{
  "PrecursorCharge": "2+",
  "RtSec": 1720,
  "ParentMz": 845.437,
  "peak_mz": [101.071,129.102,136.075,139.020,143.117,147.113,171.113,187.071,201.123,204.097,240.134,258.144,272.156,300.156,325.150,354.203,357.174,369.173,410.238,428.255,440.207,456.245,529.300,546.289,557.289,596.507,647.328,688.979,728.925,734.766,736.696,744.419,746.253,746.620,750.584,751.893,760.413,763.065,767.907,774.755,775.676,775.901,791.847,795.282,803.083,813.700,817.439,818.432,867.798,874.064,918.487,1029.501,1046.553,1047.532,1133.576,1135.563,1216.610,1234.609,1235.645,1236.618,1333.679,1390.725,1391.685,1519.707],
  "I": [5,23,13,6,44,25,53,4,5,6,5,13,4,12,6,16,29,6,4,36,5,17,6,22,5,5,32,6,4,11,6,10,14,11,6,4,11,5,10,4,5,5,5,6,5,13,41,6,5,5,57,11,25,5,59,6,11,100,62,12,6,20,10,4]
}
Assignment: GLEGVTSQTGLTGGDAVK (confident, 99%)
Modified residues: none; Intensity explained: 65%; Bonds covered: 12 of 17; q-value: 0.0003; Protein match: Probable L-serine dehydratase, alpha chain (sdaAA, O34607); Location: 56-73; Protein's organism: Bacillus subtilis; Precursor neutral mass: 1688.859 Da
Fragment matches:
147.11 y1+
546.29 y6+
647.33 y7+
760.41 y8+
817.44 y9+
918.49 y10+
1046.55 y11+
1133.58 y12+
1234.61 y13+
1333.68 y14+
1390.73 y15+
171.11 b2+
300.16 b3+
357.17 b4+
456.25 b5+
557.29 b6+
129.10 y1-H2O+
1029.50 y11-NH3+
1216.61 y13-H2O+
143.12 a2+
272.16 a3+
529.30 a6+
187.07 EG internal
201.12 VT internal
240.13 GVT-H2O internal
258.14 GVT internal
101.07 imm(Q)

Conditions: The material is from Bacillus subtilis. The sample: strain: NCIB3610. Proteins were digested with trypsin. Instrument | Q Exactive.